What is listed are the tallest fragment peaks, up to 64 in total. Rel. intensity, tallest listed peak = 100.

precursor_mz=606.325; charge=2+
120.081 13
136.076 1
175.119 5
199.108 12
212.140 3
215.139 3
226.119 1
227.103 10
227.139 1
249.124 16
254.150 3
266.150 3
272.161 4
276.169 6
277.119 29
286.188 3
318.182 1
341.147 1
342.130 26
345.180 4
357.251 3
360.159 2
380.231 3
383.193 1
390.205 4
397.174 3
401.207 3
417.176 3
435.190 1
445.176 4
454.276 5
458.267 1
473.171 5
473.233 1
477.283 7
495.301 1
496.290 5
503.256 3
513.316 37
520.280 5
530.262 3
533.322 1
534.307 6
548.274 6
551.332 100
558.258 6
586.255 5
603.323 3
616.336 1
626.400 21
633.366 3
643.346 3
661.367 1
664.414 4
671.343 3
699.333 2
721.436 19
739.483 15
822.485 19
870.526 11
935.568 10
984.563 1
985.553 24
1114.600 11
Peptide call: PEN[+0.9840]MLLPAGLR, almost certain, 99%
Observed mass: 1210.635 Da
Order not fixed by the main ion series: P7-L10
Peak assignments:
120.081 13 none
136.076 1 none
175.119 5 y1
199.108 12 a2
212.140 3 none
215.139 3 none
226.119 1 int. PAG
227.103 10 b2
227.139 1 none
249.124 16 none
254.150 3 none
266.150 3 none
272.161 4 none
276.169 6 none
277.119 29 none
286.188 3 none
318.182 1 none
341.147 1 none
342.130 26 b3
345.180 4 none
357.251 3 none
360.159 2 int. N[+0.9840]ML
380.231 3 none
383.193 1 none
390.205 4 none
397.174 3 none
401.207 3 none
417.176 3 none
435.190 1 none
445.176 4 a4
454.276 5 none
458.267 1 none
473.171 5 b4
473.233 1 none
477.283 7 none
495.301 1 none
496.290 5 y5-NH3
503.256 3 none
513.316 37 y5
520.280 5 none
530.262 3 none
533.322 1 none
534.307 6 none
548.274 6 none
551.332 100 none
558.258 6 a5
586.255 5 b5
603.323 3 none
616.336 1 none
626.400 21 y6
633.366 3 none
643.346 3 none
661.367 1 none
664.414 4 none
671.343 3 a6
699.333 2 b6
721.436 19 none
739.483 15 y7
822.485 19 none
870.526 11 y8
935.568 10 none
984.563 1 none
985.553 24 y9
1114.600 11 y10

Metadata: Sample source (organism): Homo sapiens. Fragmentation type: HCD.